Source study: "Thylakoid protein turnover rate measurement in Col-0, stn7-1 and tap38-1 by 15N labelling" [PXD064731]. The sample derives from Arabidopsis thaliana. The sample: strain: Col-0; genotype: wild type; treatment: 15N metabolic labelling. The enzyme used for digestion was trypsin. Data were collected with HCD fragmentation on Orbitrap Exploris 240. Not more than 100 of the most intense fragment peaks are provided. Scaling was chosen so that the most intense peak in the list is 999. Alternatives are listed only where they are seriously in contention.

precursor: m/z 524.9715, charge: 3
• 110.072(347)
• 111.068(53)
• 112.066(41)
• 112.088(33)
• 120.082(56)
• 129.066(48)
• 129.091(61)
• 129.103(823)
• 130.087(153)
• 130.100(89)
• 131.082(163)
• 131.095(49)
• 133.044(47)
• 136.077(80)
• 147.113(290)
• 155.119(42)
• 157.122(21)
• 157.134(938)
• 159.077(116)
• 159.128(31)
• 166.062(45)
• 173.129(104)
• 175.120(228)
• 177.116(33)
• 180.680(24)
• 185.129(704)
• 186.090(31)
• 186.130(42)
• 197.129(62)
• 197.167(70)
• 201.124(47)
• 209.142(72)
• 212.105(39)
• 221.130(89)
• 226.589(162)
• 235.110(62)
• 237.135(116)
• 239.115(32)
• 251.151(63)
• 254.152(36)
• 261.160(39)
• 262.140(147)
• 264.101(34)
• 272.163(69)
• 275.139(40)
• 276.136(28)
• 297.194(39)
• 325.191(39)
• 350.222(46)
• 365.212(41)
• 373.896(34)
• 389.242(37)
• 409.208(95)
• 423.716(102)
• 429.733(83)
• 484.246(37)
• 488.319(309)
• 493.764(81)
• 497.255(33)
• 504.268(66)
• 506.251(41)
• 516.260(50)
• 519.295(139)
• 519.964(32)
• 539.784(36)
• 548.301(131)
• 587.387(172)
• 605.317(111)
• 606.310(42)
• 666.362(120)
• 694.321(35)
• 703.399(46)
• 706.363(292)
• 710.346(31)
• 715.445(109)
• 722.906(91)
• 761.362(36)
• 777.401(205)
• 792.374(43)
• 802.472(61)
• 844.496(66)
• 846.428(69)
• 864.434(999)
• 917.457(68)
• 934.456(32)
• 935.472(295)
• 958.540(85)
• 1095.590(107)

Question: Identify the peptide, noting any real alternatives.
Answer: KIHVHNEQVSLIR (99%)

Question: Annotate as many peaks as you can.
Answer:
m/z 110.072: immonium H
m/z 112.088: immonium R-NH3
m/z 175.120: y(1)
m/z 350.222: internal IHV
m/z 365.212: b(6)²⁺
m/z 429.733: b(7)²⁺
m/z 488.319: y(4)
m/z 493.764: b(8)²⁺
m/z 519.295: parent-NH3³⁺
m/z 539.784: y(9)-NH3²⁺
m/z 548.301: y(9)²⁺
m/z 587.387: y(5)
m/z 666.362: y(11)²⁺
m/z 715.445: y(6)
m/z 722.906: y(12)²⁺
m/z 844.496: y(7)
m/z 958.540: y(8)
m/z 1095.590: y(9)
Probably mixed in: LASATTDLEK, 2+, precursor 524.78. Ions: y(1) 147.113, b(2) 185.129, b(3) 272.163, y(3) 389.242, y(4) 504.268, y(5) 605.317, y(6) 706.363, y(7) 777.401, y(8) 864.434, y(9) 935.472